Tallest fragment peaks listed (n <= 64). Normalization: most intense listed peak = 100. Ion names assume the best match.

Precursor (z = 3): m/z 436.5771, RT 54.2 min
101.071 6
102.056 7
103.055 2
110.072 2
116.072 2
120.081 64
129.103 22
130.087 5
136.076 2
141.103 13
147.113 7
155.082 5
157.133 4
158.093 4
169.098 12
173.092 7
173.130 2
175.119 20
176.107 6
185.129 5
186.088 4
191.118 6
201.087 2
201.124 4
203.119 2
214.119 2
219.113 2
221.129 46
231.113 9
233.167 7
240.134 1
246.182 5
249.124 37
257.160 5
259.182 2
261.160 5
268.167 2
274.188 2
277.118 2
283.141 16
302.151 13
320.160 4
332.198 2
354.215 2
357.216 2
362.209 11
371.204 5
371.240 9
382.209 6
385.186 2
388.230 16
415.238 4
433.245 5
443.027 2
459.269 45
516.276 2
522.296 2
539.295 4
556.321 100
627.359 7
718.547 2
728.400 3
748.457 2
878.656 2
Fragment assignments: {"y1 +R": 175.119, "y2 +V": 274.188, "y3 +N": 388.230, "y4 +A": 459.269, "y5 +P": 556.321, "y6 +A": 627.359, "y7 +T": 728.400, "b2 +TF": 249.124, "b3 +I": 362.209, "b4 +A": 433.245, "y1-NH3": 158.093, "y2-NH3": 257.160, "y3-NH3": 371.204, "y5-NH3": 539.295, "b2-H2O": 231.113, "b4-H2O": 415.238, "a2": 221.129, "int AP-CO": 141.103, "int TA-H2O": 155.082, "int IA-CO": 157.133, "int AP": 169.098, "int TA": 173.092, "int IA": 185.129, "int AN": 186.088, "int AF-CO": 191.118, "int NV": 214.119, "int AF": 219.113, "int FI-CO": 233.167, "int APA": 240.134, "int FI": 261.160, "int PAN": 283.141, "int AFT-H2O": 302.151, "int AFT": 320.160, "int FIA": 332.198, "int PANV": 382.209, "imm F": 120.081}
Leading candidate: TFIAFTAPANVR 99%
Formula: C61H94N16O16; Calculated monoisotopic mass: 1306.7034 Da; Error: +4.7 ppm; Share of listed intensity explained: 83%; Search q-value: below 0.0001; Neutral mass: 1306.709 Da; Order taken from the database: T1-F2

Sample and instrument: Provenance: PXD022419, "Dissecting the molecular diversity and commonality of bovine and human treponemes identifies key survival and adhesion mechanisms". Sample details: material: cell pellet. The protein sample was treated with trypsin for digestion. The mass spectrometer was Q Exactive.